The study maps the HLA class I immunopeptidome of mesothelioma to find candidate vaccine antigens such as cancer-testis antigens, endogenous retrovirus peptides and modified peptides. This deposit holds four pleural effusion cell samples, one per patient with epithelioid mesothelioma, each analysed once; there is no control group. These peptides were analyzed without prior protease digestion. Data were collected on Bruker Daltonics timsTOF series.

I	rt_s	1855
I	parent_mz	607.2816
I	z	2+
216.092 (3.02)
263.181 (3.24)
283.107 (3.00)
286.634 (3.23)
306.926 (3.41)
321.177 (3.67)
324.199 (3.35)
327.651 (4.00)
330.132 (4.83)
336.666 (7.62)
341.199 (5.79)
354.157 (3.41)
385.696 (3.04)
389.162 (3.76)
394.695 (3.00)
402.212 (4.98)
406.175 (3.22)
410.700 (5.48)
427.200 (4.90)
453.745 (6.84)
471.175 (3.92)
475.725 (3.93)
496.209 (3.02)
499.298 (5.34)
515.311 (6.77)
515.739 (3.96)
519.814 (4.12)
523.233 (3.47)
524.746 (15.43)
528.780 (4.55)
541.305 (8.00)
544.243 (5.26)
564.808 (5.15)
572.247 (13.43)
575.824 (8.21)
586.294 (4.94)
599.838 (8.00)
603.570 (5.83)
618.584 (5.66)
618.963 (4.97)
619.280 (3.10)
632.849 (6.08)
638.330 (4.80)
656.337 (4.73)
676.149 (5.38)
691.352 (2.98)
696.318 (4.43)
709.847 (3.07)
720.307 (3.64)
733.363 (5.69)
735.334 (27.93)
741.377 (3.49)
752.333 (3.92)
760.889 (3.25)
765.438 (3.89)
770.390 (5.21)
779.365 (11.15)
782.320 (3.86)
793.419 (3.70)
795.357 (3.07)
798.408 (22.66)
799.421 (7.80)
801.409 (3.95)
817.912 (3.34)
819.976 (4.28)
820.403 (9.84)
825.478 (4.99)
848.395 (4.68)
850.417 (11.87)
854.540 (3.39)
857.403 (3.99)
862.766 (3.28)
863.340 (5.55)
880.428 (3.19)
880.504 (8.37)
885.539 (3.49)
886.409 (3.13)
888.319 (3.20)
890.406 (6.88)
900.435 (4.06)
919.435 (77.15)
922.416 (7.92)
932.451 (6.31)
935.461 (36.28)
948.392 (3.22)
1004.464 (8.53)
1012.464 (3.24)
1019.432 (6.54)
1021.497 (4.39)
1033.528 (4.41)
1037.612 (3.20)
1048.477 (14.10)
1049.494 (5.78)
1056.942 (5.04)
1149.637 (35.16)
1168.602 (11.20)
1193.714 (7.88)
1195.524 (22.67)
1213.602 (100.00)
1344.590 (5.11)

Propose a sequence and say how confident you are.
DYHRYLAEF 99%

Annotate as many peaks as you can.
286.634 → b4^2+
515.739 → b8-18^2+
524.746 → b8^2+
572.247 → b4
735.334 → b5
798.408 → y6
799.421 → y6 isotope
820.403 → a6
848.395 → b6
919.435 → b7
935.461 → y7
1048.477 → b8
1049.494 → b8 isotope

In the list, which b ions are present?
b4, b5, b6, b7 and b8.

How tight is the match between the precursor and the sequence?
The theoretical value, m/z 607.2855, yields a relative error of -6.4 ppm.

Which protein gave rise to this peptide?
14-3-3 protein epsilon (YWHAE, P62258), residues 127 to 135.

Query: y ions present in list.
y6 and y7.